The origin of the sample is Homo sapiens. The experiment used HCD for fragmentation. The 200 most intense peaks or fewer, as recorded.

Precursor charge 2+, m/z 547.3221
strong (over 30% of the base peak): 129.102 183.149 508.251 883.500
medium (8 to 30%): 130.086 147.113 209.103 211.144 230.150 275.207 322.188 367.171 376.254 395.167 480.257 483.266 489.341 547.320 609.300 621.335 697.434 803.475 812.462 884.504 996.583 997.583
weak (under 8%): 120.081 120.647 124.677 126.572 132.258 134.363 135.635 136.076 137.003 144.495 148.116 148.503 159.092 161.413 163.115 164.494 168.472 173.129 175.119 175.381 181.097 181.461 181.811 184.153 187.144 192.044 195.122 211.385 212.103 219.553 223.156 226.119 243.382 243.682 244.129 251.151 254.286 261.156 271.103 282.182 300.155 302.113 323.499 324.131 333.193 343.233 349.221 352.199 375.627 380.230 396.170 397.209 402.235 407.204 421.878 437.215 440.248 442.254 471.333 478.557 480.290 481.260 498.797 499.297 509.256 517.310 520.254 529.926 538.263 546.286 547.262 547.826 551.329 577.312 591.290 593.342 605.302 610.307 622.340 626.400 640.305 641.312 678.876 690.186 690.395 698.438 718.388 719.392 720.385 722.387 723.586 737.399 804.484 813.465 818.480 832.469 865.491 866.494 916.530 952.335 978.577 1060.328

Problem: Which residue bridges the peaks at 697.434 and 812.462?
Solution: Peak-to-peak difference 115.028; matches aspartate (D), residue mass 115.027.

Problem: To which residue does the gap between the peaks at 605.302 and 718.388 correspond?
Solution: The gap amounts to 113.086; the matching residue is leucine or isoleucine (L/I) at residue mass 113.084.

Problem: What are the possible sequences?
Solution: PLADAHLTKK (confidence 0.99)

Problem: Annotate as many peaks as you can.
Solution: 129.10 [y1-H2O], 130.09 [y1-NH3], 147.11 [y1], 148.12 [y1 isotope], 183.15 [a2], 184.15 [a2 isotope], 209.10 [internal AH], 211.14 [b2], 223.16 [internal HL-CO], 230.15 [internal TK], 251.15 [internal HL], 275.21 [y2], 282.18 [b3], 300.16 [internal LAD], 322.19 [internal AHL], 324.13 [internal DAH], 343.23 [internal LTK], 349.22 [y6++], 352.20 [internal HLT], 376.25 [y3], 395.17 [internal ADAH], 396.17 [internal ADAH isotope], 397.21 [b4], 437.22 [internal DAHL], 442.25 [y8++], 471.33 [y4-H2O], 480.29 [internal HLTK], 489.34 [y4], 498.80 [y9++], 499.30 [y9++ isotope], 547.32 [precursor++], 547.83 [precursor++ isotope], 577.31 [a6], 605.30 [b6], 626.40 [y5], 690.40 [a7], 697.43 [y6], 698.44 [y6 isotope], 718.39 [b7], 812.46 [y7], 813.47 [y7 isotope], 865.49 [y8-H2O], 866.49 [y8-H2O isotope], 883.50 [y8], 884.50 [y8 isotope], 978.58 [y9-H2O], 996.58 [y9], 997.58 [y9 isotope]